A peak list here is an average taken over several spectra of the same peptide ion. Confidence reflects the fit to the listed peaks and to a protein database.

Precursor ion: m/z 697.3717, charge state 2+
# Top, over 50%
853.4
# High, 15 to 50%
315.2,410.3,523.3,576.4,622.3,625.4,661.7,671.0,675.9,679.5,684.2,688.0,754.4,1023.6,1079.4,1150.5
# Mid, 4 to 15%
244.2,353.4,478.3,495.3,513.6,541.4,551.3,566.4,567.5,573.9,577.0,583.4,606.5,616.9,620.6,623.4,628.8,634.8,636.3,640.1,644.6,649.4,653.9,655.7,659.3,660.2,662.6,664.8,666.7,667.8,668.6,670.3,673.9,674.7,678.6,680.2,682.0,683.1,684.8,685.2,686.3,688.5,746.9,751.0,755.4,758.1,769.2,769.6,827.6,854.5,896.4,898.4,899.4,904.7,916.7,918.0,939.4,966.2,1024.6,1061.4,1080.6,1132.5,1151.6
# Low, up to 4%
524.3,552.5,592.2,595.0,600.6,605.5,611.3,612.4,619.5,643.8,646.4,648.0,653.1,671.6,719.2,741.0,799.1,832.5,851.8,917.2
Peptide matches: {"ELQGIVEFYAPK": 0.99}
Modified residues: none
Molecular formula: C66H100N14O19
Calculated monoisotopic mass: 1392.7289 Da
Matched intensity: 45%
Cleavages seen: 8 of 11
From protein: Uncharacterized transporter C3B8.04c (SPBC3B8.04c, O59712)
Organism: Schizosaccharomyces pombe
Stretches of unproven order: E1-L2, G4-I5, P11-K12
Matched peaks:
| m/z | ion |
|---|---|
| 244.2 | y2 |
| 315.2 | y3 |
| 478.3 | y4 |
| 625.4 | y5 |
| 754.4 | y6 |
| 853.4 | y7 |
| 1023.6 | y9 |
| 576.4 | y10++ |
| 541.4 | b5 |
| 1079.4 | b9 |
| 1150.5 | b10 |
| 410.3 | b4-H2O |
| 523.3 | b5-H2O |
| 622.3 | b6-H2O |
| 898.4 | b8-H2O |
| 1061.4 | b9-H2O |
| 1132.5 | b10-H2O |
| 688.5 | precursor-H2O++ |
| 755.4 | y6 iso1 |
| 854.5 | y7 iso1 |
| 1024.6 | y9 iso1 |
| 1080.6 | b9 iso1 |

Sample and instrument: The sample was taken from Schizosaccharomyces pombe. Fragmented using CID. Fragment masses are of low resolution, good to about 0.5 m/z.